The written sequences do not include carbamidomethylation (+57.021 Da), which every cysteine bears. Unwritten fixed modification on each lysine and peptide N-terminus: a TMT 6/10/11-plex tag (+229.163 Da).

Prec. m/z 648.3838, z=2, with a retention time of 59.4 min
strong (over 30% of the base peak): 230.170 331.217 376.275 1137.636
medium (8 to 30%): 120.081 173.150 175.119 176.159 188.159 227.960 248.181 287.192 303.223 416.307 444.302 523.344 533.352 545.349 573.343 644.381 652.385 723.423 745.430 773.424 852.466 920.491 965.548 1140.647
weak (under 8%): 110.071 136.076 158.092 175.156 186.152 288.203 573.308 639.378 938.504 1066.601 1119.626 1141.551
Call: TLEAEFK
Posterior probability: 0.99
Modifications: only the fixed ones | Chemical formula: C54[13C]8H100N10[15N]2O17 | Monoisotopic mass: 1294.7538 Da | Mass error: -0.6 ppm | Neutral mass: 1294.753 Da
Peak labels: F immonium = 120.081, intact tag = 230.170, a1+ = 303.223, b1+ = 331.217, y1+ = 376.275, a2+ = 416.307, b2+ = 444.302, y2+ = 523.344, a3+ = 545.349, b3+ = 573.343, parent-H2O++ = 639.378, b4+ = 644.381, y3+ = 652.385, y4+ = 723.423, a5+ = 745.430, b5+ = 773.424, y5+ = 852.466, b6+ = 920.491, y6+ = 965.548

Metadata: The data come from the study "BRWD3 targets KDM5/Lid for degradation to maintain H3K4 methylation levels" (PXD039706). The sample was prepared from Drosophila melanogaster. Proteolysis: trypsin. The spectra come from Orbitrap Fusion, and fragmentation was by HCD.